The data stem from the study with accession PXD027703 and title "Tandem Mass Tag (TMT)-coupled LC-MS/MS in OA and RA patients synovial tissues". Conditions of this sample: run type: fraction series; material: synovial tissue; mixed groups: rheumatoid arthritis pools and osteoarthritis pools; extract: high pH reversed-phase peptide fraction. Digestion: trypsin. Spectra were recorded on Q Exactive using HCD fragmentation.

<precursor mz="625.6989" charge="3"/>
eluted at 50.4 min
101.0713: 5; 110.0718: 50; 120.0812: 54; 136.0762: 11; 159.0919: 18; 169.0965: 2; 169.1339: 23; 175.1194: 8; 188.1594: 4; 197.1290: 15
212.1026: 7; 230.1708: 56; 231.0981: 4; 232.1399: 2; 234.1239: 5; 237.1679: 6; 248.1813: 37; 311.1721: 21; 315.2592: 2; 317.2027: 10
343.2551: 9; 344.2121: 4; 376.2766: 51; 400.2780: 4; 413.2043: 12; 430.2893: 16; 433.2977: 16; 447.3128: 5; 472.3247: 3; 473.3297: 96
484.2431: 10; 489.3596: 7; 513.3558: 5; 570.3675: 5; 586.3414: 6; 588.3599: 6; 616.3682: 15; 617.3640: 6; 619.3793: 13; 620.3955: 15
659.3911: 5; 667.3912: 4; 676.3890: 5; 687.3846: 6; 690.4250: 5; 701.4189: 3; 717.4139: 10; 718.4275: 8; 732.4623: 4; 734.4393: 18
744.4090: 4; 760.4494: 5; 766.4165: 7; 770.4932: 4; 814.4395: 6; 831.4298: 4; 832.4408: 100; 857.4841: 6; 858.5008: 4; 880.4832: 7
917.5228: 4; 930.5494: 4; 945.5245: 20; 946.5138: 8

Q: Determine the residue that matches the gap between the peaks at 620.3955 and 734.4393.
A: Measured gap 114.0438 versus residue mass 114.0429: a match to asparagine (N).

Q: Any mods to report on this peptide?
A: Yes. What should be reported: a TMT 6/10/11-plex tag on the N-terminus and a TMT 6/10/11-plex tag on K12.

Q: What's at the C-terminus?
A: Lysine, K.

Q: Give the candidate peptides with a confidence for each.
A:
#1 (+229.16)-SLWTDIPVNFPK(+229.16) | high

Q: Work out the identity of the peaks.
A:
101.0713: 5 [none]; 110.0718: 50 [none]; 120.0812: 54 [imm F]; 136.0762: 11 [none]; 159.0919: 18 [imm W]; 169.0965: 2 [none]; 169.1339: 23 [PV-CO internal]; 175.1194: 8 [none]; 188.1594: 4 [none]; 197.1290: 15 [PV internal]
212.1026: 7 [none]; 230.1708: 56 [cleaved tag]; 231.0981: 4 [none]; 232.1399: 2 [none]; 234.1239: 5 [none]; 237.1679: 6 [y2²⁺]; 248.1813: 37 [none]; 311.1721: 21 [PVN internal]; 315.2592: 2 [none]; 317.2027: 10 [b1]
343.2551: 9 [none]; 344.2121: 4 [none]; 376.2766: 51 [y1]; 400.2780: 4 [none]; 413.2043: 12 [none]; 430.2893: 16 [b2]; 433.2977: 16 [none]; 447.3128: 5 [none]; 472.3247: 3 [none]; 473.3297: 96 [y2]
484.2431: 10 [none]; 489.3596: 7 [none]; 513.3558: 5 [none]; 570.3675: 5 [none]; 586.3414: 6 [none]; 588.3599: 6 [none]; 616.3682: 15 [b3]; 617.3640: 6 [none]; 619.3793: 13 [none]; 620.3955: 15 [y3]
659.3911: 5 [none]; 667.3912: 4 [none]; 676.3890: 5 [none]; 687.3846: 6 [none]; 690.4250: 5 [none]; 701.4189: 3 [none]; 717.4139: 10 [b4]; 718.4275: 8 [none]; 732.4623: 4 [none]; 734.4393: 18 [y4]
744.4090: 4 [none]; 760.4494: 5 [none]; 766.4165: 7 [none]; 770.4932: 4 [none]; 814.4395: 6 [none]; 831.4298: 4 [none]; 832.4408: 100 [b5]; 857.4841: 6 [none]; 858.5008: 4 [none]; 880.4832: 7 [none]
917.5228: 4 [none]; 930.5494: 4 [none]; 945.5245: 20 [b6]; 946.5138: 8 [none]

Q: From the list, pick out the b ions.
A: b1, b2, b3, b4, b5 and b6.

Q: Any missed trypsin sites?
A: The peptide contains none.

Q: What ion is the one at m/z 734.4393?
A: The peak at m/z 734.4393 is the ion y4, which here means the last 4 residues (NFPK), charge 1+.

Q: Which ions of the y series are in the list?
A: y1, y2, y3 and y4.